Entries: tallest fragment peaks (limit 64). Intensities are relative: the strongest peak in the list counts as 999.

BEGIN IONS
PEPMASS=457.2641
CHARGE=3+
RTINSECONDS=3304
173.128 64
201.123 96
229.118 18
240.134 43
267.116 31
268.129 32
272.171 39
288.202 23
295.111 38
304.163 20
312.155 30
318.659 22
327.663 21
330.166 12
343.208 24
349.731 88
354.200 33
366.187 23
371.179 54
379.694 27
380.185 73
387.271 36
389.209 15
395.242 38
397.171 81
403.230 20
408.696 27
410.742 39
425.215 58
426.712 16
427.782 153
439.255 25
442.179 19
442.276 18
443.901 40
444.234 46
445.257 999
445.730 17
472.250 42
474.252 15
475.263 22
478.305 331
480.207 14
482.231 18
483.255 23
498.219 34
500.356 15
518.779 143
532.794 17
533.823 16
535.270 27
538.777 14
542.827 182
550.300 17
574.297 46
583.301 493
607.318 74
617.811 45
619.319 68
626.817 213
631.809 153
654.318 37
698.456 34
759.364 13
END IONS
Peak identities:
mz,ion
288.202,y2 +LR
387.271,y3 +V
500.356,y4 +L
698.456,y6 +PT
349.731,y6++
427.782,y7++ +R
478.305,y8++ +T
542.827,y9++ +E
395.242,y10+++ +V
533.823,y9-H2O++
268.129,b3-H2O
397.171,b4-H2O
498.219,b5-H2O
654.318,b6-H2O
327.663,b6-H2O++
426.712,b8-H2O++
483.255,b9-H2O++
532.794,b10-H2O++
312.155,int. VET-H2O
330.166,int. VET
Peptide: EGVETRPTLVLR (confident)
Cleavages seen: 8 of 11; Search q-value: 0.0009; Measured neutral mass: 1368.770 Da; Residues the ladder does not order: E1-G2, P7-T8, L11-R12

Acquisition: Sample details: organism: acid mine drainage microbial community; material: biofilm; time: time point 0; setting: laboratory bioreactor, 40 °C, aerobic. The peptides come from proteins digested with trypsin. Spectra were acquired by CID fragmentation; the instrument was LTQ Orbitrap Velos.